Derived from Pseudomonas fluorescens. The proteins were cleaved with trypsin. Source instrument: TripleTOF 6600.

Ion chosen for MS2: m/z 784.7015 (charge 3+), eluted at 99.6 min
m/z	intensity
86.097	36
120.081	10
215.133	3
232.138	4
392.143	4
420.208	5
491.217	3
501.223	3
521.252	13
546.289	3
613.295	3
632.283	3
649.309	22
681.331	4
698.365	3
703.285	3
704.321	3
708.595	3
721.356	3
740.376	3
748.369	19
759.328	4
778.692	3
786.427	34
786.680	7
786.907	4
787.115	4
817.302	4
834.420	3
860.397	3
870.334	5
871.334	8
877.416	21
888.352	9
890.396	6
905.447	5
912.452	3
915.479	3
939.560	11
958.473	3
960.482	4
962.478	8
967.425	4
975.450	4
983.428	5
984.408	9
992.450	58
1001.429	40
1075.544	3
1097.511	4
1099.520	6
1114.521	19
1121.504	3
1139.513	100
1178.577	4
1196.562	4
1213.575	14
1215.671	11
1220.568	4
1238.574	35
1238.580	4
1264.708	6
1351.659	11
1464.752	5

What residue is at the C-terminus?
That is arginine (R).

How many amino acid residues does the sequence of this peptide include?
It contains 21 residues.

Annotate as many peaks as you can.
- 232.14: y2
- 420.21: y4
- 521.25: y5
- 649.31: y6
- 748.37: y7
- 877.42: y8
- 992.45: y9
- 1139.51: y10
- 1238.58: y11
- 1351.66: y12
- 1464.75: y13
- 703.29: b6
- 817.30: b7
- 888.35: b8
- 1001.43: b9
- 1114.52: b10
- 1213.58: b11
- 632.28: y6-NH3
- 860.40: y8-NH3
- 1121.50: y10-H2O
- 1220.57: y11-H2O
- 870.33: b8-H2O
- 871.33: b8-NH3
- 983.43: b9-H2O
- 984.41: b9-NH3
- 1097.51: b10-NH3
- 1196.56: b11-NH3
- 778.69: precursor-H2O+++
- 392.14: internal-FDE
- 86.10: imm L/I
- 120.08: imm F

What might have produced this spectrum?
ELC(cam)DANNALLVFDEVQTGMGR
ID confidence: confident

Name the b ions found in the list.
b6, b7, b8, b9, b10 and b11.